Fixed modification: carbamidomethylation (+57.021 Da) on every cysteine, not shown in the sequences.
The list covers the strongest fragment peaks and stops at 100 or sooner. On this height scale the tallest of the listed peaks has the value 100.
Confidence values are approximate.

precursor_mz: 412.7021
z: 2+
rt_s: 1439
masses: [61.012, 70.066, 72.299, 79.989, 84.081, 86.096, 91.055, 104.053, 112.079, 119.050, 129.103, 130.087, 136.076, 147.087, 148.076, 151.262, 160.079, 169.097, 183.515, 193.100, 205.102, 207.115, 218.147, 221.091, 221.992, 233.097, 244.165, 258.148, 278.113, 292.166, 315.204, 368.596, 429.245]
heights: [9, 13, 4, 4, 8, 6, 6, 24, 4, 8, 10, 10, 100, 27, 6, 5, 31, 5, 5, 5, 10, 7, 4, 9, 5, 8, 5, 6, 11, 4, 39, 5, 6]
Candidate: MTYNPAK - probable
Modifications: none | Monoisotopic mass: 823.3898 Da | Precursor mass error: -0.2 ppm | Cleavages seen: 4 of 6 | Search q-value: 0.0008
Marked peaks:
imm. P 70.066
imm. K-NH3 84.081
imm. M 104.053
y1-H2O 129.103
y1-NH3 130.087
imm. Y 136.076
int. PA 169.097
a2 205.102
y2 218.147
b2 233.097
int. YN 278.113
y3 315.204
y4 429.245

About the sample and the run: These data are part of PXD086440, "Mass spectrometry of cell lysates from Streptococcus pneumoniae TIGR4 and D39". Species listed for the study: Streptococcus pneumoniae TIGR4 and Streptococcus pneumoniae D39. Conditions of this sample: strain: D39; genotype: wild type; material: cell lysate; extract: size-exclusion fractions 4-5, >10 kDa, SDS-PAGE band. Enzyme used for proteolysis: trypsin. Tandem mass spectra were obtained on Q Exactive HF.